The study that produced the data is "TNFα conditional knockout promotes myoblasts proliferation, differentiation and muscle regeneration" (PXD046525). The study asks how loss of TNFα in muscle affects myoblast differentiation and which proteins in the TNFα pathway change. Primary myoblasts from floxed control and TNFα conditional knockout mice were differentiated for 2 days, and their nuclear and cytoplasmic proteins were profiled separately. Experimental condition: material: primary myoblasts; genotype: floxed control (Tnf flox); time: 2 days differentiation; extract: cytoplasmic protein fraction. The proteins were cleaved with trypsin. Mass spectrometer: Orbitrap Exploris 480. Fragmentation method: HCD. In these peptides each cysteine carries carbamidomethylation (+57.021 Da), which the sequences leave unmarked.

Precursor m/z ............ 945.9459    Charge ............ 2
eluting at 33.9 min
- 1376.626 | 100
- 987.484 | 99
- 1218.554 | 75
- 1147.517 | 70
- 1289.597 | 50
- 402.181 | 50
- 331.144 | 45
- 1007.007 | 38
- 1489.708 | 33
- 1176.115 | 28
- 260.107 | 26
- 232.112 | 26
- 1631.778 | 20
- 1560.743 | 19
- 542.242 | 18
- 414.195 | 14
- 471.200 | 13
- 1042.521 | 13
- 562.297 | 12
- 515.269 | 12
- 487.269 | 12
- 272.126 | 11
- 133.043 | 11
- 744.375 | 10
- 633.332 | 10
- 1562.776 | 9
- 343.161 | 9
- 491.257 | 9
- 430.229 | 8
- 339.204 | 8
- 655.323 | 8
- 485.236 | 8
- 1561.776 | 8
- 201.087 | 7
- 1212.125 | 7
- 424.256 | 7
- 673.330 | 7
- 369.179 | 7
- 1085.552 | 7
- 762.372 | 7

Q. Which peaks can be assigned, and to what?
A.
y14: 1376.626
y10: 987.484
y12: 1218.554
y11: 1147.517
y13: 1289.597
b4: 402.181
b3: 331.144
y15: 1489.708
b2: 260.107
a2: 232.112
y17: 1631.778
y16: 1560.743
y6: 562.297
b5: 515.269
a5: 487.269
int(EAA): 272.126
a1: 133.043
b8: 744.375
y7: 633.332
y5: 491.257
b7-H2O: 655.323
y10-H2O++: 485.236
int(EA): 201.087
b7: 673.330
y8: 762.372

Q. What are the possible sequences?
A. CVAALSAACPQEAAGTASR
ID confidence: 99%

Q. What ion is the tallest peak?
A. The ion at m/z 1376.626 is y14, corresponding to the last 14 residues (SAACPQEAAGTASR), charge 1+.

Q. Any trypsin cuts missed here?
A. Missed sites: 0.